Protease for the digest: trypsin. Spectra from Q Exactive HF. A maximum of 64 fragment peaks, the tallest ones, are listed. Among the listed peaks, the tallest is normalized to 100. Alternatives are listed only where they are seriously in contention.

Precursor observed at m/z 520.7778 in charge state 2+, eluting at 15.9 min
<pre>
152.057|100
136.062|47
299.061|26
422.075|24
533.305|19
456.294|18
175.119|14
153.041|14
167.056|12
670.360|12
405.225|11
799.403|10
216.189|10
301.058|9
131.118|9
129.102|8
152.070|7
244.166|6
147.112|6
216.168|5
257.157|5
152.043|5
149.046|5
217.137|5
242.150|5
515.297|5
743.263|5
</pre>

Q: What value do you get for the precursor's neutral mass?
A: Mass (neutral) 1039.541 Da, computed as (m/z − 1.00728) × 2.

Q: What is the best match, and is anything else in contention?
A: LQEHGTTVR 99%

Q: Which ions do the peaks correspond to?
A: 175.12 y1, 242.15 b2, 515.30 y5-H2O, 533.31 y5, 670.36 y6, 799.40 y7

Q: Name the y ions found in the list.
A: y1, y5, y6 and y7.

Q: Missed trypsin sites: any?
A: No.

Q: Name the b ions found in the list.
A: b2.

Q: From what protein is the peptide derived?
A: Permease (PMI2915, B4EZL7, Proteus mirabilis), residues 18 to 26.